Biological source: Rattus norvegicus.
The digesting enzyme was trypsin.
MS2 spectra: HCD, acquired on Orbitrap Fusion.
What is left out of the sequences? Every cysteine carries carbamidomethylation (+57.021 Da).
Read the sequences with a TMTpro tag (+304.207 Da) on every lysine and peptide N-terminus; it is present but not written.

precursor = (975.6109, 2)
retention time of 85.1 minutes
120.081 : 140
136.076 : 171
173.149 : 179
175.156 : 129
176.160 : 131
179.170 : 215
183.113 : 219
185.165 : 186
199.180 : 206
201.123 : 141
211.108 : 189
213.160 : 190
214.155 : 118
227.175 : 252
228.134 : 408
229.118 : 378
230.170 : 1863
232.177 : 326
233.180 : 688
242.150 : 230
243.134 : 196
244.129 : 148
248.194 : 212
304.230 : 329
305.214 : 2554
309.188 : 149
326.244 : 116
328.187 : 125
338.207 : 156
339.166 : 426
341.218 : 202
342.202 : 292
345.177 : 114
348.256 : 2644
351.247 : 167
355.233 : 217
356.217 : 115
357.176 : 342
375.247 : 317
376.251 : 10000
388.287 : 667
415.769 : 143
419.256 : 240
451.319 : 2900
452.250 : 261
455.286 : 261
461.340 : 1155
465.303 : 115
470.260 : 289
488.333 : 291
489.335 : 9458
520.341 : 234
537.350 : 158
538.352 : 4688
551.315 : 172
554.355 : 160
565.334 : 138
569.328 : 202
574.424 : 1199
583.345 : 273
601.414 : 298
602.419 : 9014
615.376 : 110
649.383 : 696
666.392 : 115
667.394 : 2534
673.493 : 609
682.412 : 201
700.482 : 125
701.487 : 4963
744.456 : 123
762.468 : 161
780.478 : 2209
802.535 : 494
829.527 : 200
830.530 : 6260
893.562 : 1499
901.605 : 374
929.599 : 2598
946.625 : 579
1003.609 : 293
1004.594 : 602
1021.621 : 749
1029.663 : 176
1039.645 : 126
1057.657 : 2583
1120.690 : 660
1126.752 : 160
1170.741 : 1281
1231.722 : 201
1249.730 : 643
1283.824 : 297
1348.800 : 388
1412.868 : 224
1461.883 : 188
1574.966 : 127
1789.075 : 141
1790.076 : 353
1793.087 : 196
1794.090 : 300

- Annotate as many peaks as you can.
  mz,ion
185.165,int(LV-CO)
199.180,int(LL-CO)
201.123,int(VE-CO)
211.108,int(VE-H2O)
213.160,int(LV)
214.155,int(QL-CO)
227.175,int(LL)
228.134,int(VQ)
229.118,int(VE)
242.150,int(QL)
243.134,int(LE)
305.214,intact tag
326.244,int(LLV)
328.187,int(VEV)
338.207,int(LLE-H2O)
339.166,int(EVQ-H2O)
341.218,int(VQL)
342.202,int(LVE)
348.256,a1
355.233,int(QLL)
356.217,int(LLE)
357.176,int(EVQ)
376.251,b1
451.319,y1
455.286,int(LLVE)
461.340,a2
470.260,int(EVQL)
489.335,b2
520.341,y2-H2O
538.352,y2
574.424,a3
602.419,b3
649.383,y3-H2O
666.392,y9-NH3²⁺
667.394,y3
673.493,a4
701.487,b4
762.468,y4-H2O
780.478,y4
802.535,a5
830.530,b5
893.562,y5
901.605,a6
929.599,b6
1003.609,y6-H2O
1004.594,y6-NH3
1021.621,y6
1029.663,a7
1039.645,b7-H2O
1057.657,b7
1120.690,y7
1170.741,b8
1231.722,y8-H2O
1249.730,y8
1283.824,b9
1348.800,y9
1412.868,b10
1461.883,y10
1574.966,y11

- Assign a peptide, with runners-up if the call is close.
  ALLVEVQLLESK (0.99)

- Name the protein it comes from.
  26S proteasome non-ATPase regulatory subunit 11 (Psmd11, F1LMZ8), residues 164 to 175 (not unique: other genes encoding it, 1).

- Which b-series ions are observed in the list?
  b1, b2, b3, b4, b5, b6, b7, b8, b9 and b10.

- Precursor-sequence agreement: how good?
  The calculated m/z is 975.6102, so the error is +0.7 ppm.

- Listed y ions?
  y1, y2, y3, y4, y5, y6, y7, y8, y9, y10 and y11.